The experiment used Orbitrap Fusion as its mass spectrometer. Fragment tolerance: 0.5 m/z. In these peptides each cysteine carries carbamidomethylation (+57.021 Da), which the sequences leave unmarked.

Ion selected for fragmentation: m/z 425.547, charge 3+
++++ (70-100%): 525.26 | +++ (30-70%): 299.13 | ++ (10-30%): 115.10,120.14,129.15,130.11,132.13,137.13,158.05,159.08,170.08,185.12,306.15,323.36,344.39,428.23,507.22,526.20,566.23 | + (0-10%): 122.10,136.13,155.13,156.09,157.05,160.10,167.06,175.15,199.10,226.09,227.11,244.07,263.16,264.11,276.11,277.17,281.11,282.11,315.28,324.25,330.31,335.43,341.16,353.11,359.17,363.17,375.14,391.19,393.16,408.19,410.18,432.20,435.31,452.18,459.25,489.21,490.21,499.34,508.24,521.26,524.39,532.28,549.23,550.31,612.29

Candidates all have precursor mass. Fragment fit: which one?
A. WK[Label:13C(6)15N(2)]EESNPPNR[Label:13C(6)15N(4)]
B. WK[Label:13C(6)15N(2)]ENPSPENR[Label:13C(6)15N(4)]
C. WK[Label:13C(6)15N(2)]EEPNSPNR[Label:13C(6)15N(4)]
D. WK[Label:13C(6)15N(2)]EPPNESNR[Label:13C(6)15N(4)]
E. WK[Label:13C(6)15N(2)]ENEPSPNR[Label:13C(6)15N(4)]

Answer: B
b and y ions matched to peaks: 8 for A, 12 for B, 7 for C, 8 for D and 8 for E.

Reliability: 0.99
Peak labels: 159.08 Imm-W, 185.12 y1, 263.16 y4^2, 281.11 y2-18, 282.11 y2-17, 299.13 y2, 306.15 b2-17, 323.36 b5-18^2 or b2, 410.18 y3-18, 428.23 y3, 452.18 b3, 507.22 y4-18, 525.26 y4, 526.20 y4 M+1, 549.23 b4-17, 566.23 b4, 612.29 y5